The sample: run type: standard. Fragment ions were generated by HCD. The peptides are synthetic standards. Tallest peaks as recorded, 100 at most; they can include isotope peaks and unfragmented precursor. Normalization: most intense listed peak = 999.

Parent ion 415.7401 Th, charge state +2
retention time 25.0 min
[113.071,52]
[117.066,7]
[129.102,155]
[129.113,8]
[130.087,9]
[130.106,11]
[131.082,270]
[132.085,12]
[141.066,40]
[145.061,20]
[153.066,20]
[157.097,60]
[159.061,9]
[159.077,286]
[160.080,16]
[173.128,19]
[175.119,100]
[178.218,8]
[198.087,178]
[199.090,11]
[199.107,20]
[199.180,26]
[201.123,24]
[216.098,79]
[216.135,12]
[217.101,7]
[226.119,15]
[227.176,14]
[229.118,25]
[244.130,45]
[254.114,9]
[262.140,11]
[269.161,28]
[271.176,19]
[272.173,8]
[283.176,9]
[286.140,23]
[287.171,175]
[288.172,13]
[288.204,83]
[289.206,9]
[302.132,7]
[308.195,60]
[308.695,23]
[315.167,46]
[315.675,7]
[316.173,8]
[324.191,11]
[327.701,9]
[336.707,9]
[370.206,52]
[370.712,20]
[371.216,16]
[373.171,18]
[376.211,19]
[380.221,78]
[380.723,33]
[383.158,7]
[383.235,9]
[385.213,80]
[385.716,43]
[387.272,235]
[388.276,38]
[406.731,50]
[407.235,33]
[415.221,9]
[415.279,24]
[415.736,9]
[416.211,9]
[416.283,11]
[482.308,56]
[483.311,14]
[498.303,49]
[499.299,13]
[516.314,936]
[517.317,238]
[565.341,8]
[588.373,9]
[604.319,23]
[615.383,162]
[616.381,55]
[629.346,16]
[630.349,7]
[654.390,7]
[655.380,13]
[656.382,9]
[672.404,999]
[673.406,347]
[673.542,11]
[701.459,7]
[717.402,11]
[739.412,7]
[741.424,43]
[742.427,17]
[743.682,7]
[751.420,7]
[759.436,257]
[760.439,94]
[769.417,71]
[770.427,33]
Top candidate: ASGVEVLR, probability 0.99
Molecular formula: C35H63N11O12
Calculated monoisotopic mass: 829.4658 Da
Error: -0.1 ppm
Matched intensity: 86%
Bonds covered: 7 of 7
Order taken from the database: none
Matched peaks: y6 672.404, y4 516.314, y6 iso1 673.406, b2 159.077, a2 131.082, y7 759.436, y4 iso1 517.317, y3 387.272, b3-H2O 198.087, a4 287.171, y5 615.383, GV-CO internal 129.102, y1 175.119, y7 iso1 760.439, y2 288.204, b3 216.098, y7++ 380.221, GV internal 157.097, y5++ 308.195, y5 iso1 616.381, p-H2O++ 406.731, y4-H2O 498.303, b4 315.167, SGV internal 244.130, y7-H2O 741.424, b2-H2O 141.066, y3 iso1 388.276, p-H2O++ iso1 407.235, y7++ iso1 380.723, VE internal 229.118, VE-CO internal 201.123, y5++ iso1 308.695, GVE internal 286.140, SG internal 145.061, y2-NH3 271.176, SGVE internal 373.171, y7-H2O iso1 742.427, b2 iso1 160.080, SGV-H2O internal 226.119, y6-NH3 655.380, a4 iso1 288.172, a2 iso1 132.085, b3-H2O iso1 199.090, GV-CO internal iso1 130.106, y6++ 336.707, y2 iso1 289.206, y6-H2O++ 327.701, y6-NH3 iso1 656.382, b4 iso1 316.173, Imm-R 129.113, b3 iso1 217.101, SG-CO internal 117.066, y6-H2O 654.390